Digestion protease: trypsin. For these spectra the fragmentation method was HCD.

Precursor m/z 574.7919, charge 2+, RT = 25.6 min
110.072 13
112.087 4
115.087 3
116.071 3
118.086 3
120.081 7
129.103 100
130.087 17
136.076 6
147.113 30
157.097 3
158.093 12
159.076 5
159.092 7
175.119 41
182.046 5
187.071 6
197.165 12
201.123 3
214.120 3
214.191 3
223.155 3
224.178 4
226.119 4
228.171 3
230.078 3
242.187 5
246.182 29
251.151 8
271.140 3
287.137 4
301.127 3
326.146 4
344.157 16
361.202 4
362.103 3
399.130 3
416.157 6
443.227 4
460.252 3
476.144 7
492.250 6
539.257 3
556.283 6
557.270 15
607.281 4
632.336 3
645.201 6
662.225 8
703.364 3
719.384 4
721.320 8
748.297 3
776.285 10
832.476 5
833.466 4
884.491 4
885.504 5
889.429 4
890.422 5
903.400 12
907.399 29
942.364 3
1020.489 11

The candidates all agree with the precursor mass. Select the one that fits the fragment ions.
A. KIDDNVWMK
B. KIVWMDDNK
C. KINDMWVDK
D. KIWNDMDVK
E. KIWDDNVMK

Choice D (KIWNDMDVK). The number of matched b and y ions is 4 for A, 4 for B, 5 for C, 9 for D and 5 for E.

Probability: 0.99
Labelled peaks: 147.113 is y1; 246.182 is y2; 492.250 is y4; 607.281 is y5; 721.320 is y6; 907.399 is y7; 1020.489 is y8; 242.187 is b2; 903.400 is b7; 129.103 is y1-18; 130.087 is y1-17; 228.171 is y2-18; 224.178 is b2-18; 214.191 is a2; 362.103 is internal DMD; 416.157 is internal WND; 476.144 is internal NDMD; 159.092 is immonium W